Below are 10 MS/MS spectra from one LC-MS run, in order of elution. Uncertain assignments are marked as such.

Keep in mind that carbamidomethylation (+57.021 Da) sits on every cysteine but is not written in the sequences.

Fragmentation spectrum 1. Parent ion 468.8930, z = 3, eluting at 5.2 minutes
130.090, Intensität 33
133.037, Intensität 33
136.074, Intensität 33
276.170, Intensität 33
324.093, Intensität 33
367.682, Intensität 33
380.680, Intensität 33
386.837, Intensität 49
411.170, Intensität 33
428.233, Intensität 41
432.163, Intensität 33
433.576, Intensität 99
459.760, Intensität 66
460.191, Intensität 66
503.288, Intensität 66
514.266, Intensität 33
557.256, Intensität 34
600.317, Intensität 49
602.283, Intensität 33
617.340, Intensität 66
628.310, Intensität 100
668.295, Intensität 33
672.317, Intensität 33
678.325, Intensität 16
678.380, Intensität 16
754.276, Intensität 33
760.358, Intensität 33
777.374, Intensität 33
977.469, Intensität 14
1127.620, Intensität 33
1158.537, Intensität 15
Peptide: ARAEEACNNLTR (90%)
Modifications: only the fixed ones
Peak annotations: 276.170 [y2 +TR]; 503.288 [y4 +NL]; 617.340 [y5 +N]; 777.374 [y6 +C]; 977.469 [y8 +EA]; 428.233 [b4]; 628.310 [b6 +EA]; 600.317 [y5-NH3]; 760.358 [y6-NH3]; 380.680 [y6-NH3++]

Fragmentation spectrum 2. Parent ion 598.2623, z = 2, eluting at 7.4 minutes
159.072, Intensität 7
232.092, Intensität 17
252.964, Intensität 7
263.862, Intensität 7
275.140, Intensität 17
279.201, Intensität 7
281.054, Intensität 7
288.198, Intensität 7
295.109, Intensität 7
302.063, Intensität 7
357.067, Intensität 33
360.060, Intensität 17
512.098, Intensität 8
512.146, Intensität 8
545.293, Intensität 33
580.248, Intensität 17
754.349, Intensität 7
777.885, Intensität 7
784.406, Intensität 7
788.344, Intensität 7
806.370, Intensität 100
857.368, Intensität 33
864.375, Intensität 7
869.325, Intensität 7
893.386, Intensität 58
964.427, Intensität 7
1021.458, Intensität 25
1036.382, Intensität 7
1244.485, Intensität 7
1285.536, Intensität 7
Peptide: SSGASTCPLCR (99%)
Modifications: only the fixed ones
Peak annotations: 545.293 [y4]; 806.370 [y6 +TC]; 893.386 [y7 +S]; 964.427 [y8 +A]; 1021.458 [y9 +G]; 232.092 [b3 +SSG]; 788.344 [y6-H2O]

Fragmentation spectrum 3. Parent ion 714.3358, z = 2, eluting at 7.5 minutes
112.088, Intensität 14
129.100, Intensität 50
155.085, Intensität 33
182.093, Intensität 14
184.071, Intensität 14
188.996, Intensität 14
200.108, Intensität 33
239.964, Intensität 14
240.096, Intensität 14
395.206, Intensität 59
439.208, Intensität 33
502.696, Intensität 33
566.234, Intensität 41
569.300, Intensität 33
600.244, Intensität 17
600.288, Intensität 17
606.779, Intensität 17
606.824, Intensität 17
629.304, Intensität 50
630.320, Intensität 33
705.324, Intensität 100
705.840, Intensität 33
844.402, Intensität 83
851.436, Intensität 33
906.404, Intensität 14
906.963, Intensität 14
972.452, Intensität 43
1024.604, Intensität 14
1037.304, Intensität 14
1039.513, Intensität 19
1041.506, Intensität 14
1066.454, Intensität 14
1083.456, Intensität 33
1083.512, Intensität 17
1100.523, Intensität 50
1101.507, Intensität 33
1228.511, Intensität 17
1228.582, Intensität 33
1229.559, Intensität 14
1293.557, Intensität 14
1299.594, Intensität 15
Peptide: QAQQQNTAYGYR (99%)
Modifications: none
Peak annotations: 395.206 [y3 +GYR]; 629.304 [y5 +AY]; 844.402 [y7 +NT]; 972.452 [y8 +Q]; 1100.523 [y9 +Q]; 1228.582 [y10 +Q]; 1299.594 [y11 +A]; 200.108 [b2 +QA]; 1083.512 [y9-NH3]; 182.093 [b2-H2O]; 705.324 [parent-H2O++]; 705.840 [parent-NH3++]; 112.088 [immonium R-NH3]

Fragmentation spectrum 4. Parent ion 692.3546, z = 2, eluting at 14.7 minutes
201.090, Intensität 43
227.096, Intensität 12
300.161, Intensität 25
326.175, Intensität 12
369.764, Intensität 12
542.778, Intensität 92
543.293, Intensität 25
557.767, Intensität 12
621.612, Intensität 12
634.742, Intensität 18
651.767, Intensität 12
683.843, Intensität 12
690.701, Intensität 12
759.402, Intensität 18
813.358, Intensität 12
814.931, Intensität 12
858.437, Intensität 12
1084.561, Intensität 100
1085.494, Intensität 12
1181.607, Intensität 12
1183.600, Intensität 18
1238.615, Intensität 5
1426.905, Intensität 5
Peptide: AEVPEVEAPVSEK (90%)
Modifications: none
Peak annotations: 759.402 [y7]; 1084.561 [y10 +PEV]; 542.778 [y10++]; 1183.600 [y11 +V]; 201.090 [b2 +AE]; 300.161 [b3 +V]; 683.843 [parent-NH3++]; 326.175 [int. EVP]

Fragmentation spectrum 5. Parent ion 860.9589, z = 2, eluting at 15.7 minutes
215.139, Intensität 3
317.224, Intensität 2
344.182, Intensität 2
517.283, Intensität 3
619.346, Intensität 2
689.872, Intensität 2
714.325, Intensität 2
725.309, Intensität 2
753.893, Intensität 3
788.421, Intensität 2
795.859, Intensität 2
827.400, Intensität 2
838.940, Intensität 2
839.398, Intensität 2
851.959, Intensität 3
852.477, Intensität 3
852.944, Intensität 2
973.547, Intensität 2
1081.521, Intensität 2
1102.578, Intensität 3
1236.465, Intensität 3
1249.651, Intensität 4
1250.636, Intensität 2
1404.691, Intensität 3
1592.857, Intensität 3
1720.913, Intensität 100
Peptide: LTELDCQRM[Oxidation]KLLGK (60%)
Peak annotations: 753.893 [y12++]; 215.139 [b2 +LT]; 344.182 [b3 +E]; 1404.691 [b11]; 851.959 [parent-H2O++]; 1720.913 [parent]

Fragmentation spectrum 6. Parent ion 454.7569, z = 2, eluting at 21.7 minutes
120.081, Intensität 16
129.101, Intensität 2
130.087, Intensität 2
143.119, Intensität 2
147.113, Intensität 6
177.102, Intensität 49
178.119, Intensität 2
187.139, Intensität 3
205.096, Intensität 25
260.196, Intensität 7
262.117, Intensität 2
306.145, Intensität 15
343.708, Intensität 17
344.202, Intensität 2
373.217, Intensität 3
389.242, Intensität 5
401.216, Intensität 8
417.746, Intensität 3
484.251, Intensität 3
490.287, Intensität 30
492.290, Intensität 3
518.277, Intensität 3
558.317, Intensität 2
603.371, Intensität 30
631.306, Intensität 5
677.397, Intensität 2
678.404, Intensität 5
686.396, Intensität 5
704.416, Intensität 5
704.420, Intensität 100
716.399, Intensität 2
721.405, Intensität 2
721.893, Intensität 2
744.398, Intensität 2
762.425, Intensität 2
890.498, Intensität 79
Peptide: GFTLTELK (99%)
Modifications: none
Peak annotations: 147.113 [y1 +K]; 260.196 [y2 +L]; 389.242 [y3 +E]; 490.287 [y4 +T]; 603.371 [y5 +L]; 704.420 [y6 +T]; 205.096 [b2 +GF]; 306.145 [b3 +T]; 129.101 [y1-H2O]; 130.087 [y1-NH3]; 343.708 [y6-H2O++]; 344.202 [y6-NH3++]; 401.216 [b4-H2O]; 631.306 [b6-H2O]; 744.398 [b7-H2O]; 177.102 [a2]; 120.081 [immonium F]

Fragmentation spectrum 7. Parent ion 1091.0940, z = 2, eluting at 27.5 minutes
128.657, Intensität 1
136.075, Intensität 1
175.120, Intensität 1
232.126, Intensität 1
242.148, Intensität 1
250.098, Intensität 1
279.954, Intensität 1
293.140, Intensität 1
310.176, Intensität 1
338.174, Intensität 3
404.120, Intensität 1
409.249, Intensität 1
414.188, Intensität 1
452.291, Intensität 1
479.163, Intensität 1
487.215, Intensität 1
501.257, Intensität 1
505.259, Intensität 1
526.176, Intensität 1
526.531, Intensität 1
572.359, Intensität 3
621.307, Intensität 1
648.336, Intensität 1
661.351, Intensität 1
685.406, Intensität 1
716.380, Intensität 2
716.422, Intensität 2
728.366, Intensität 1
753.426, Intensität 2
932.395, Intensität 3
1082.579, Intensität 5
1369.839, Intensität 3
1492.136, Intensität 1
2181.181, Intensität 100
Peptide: ASLRVPEVNSAWLGEQGVIR (60%)
Peak annotations: 175.120 [y1 +R]; 572.359 [y5]; 753.426 [b7]; 1082.579 [parent-NH3++]; 2181.181 [parent]

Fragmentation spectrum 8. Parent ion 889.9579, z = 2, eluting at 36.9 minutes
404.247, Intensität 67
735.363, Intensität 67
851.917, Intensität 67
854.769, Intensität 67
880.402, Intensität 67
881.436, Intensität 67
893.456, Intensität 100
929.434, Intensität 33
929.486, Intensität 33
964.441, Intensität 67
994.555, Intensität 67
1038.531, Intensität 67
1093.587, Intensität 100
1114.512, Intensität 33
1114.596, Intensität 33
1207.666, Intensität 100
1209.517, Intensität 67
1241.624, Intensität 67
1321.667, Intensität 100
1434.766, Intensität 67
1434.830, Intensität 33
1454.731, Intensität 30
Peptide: TGWLNNVTDNIFSAVK (90%)
Modifications: none
Peak annotations: 404.247 [y4]; 893.456 [y8]; 1093.587 [y10 +VT]; 1321.667 [y12 +NN]; 1434.766 [y13 +L]; 881.436 [parent-NH3++]

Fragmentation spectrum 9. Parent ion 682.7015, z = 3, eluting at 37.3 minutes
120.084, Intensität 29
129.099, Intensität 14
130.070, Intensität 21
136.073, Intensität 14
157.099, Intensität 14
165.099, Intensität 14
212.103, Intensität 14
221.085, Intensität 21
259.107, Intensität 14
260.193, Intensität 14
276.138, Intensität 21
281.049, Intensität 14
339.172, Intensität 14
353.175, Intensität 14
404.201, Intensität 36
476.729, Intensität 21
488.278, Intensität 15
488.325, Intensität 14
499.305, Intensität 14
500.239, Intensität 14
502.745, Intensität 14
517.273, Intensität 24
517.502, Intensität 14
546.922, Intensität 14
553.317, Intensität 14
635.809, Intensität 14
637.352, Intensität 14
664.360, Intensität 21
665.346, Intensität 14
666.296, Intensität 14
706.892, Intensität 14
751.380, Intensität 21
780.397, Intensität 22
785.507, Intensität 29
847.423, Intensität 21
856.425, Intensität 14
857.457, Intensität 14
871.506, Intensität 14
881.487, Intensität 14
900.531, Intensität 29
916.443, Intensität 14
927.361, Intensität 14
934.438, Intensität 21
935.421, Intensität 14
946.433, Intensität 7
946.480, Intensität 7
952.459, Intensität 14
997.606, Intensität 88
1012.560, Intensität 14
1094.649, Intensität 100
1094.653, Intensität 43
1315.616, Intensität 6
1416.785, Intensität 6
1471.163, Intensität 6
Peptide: FQQIFSNSPPDAIDLLLK (90%)
Modifications: none
Peak annotations: 260.193 [y2 +LK]; 785.507 [y7]; 900.531 [y8 +D]; 997.606 [y9 +P]; 499.305 [y9++]; 1094.649 [y10 +P]; 276.138 [b2 +FQ]; 517.273 [b4 +QI]; 751.380 [b6 +FS]; 952.459 [b8 +NS]; 259.107 [b2-NH3]; 847.423 [b7-H2O]; 934.438 [b8-H2O]; 935.421 [b8-NH3]; 1315.616 [b12-NH3]

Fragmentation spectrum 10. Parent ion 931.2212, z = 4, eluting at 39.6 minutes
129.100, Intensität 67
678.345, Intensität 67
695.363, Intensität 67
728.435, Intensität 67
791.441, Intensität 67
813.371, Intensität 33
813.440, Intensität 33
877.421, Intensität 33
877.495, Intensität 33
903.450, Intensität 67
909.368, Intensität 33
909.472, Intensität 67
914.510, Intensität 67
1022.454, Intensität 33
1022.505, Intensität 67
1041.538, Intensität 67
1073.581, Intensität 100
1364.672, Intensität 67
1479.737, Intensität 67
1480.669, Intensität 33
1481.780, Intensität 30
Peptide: NVKLDDQEVKEYENILAQIDGFSGPQLGELMTK (60%)
Peak annotations: 678.345 [y6]; 791.441 [y7 +L]; 1073.581 [y10 +GPQ]; 1479.737 [y14]; 1041.538 [b9]; 909.472 [b15++]

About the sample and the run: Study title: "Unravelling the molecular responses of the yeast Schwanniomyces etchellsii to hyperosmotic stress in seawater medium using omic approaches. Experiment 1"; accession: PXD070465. Schwanniomyces etchellsii was grown in freshwater-based (YPD) or seawater-based (SW-YPD) medium and sampled at different growth stages. Proteomes were compared to find molecular features behind its halotolerance. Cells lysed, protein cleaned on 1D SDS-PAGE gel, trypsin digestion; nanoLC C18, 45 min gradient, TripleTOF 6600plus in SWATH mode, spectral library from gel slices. Protease used: trypsin. Data acquired on TripleTOF 6600+.